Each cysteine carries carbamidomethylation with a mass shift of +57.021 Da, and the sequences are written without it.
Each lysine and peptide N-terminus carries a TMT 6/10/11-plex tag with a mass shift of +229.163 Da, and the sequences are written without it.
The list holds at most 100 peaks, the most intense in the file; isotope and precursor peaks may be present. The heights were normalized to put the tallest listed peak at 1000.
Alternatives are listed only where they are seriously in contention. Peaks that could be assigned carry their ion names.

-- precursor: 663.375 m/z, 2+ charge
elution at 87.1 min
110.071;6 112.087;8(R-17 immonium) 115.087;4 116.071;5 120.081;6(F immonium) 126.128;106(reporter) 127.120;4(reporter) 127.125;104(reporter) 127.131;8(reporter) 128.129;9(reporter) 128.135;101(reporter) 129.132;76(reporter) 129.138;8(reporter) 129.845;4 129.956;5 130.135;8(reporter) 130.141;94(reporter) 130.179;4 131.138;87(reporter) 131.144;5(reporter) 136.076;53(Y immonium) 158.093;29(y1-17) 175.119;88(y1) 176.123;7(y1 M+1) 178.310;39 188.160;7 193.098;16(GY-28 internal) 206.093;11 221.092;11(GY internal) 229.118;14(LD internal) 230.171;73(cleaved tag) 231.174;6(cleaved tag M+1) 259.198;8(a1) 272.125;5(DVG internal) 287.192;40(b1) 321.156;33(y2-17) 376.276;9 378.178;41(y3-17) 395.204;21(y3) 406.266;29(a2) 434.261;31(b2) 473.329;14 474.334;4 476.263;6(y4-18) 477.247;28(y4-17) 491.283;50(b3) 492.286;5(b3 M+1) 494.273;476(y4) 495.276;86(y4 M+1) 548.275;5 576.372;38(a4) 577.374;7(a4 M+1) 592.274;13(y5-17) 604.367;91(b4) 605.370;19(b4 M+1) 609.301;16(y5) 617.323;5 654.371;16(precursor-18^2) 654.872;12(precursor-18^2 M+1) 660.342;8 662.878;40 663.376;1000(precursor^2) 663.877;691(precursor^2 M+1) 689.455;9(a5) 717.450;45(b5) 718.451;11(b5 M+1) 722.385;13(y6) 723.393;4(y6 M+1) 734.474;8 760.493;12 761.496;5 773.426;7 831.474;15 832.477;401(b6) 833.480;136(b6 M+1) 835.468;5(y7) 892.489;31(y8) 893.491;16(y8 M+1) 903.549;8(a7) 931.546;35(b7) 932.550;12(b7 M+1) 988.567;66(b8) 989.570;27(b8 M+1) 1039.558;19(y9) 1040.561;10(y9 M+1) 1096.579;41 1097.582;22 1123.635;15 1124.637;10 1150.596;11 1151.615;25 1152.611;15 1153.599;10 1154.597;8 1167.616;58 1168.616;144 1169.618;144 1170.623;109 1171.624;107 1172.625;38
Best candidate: GFGILDVGYR [almost certain, 99%]
Modified residues: only the fixed ones | Observed mass: 1324.735 Da | Order not fixed by the main ion series: none

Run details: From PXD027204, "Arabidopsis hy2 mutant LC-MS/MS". The sample is from Arabidopsis thaliana. The study asks how the phytochromobilin synthase gene HY2 takes part in the salt stress response of Arabidopsis. Seedlings of wild type (Col-4) and the hy2 mutant were treated with 200 mM NaCl or water (mock) for 5 h. Proteins were compared by TMT6-labelled quantitative proteomics with peptide pre-fractionation. The digestion used trypsin. Tandem mass spectra were obtained on Orbitrap Fusion Lumos by means of HCD fragmentation.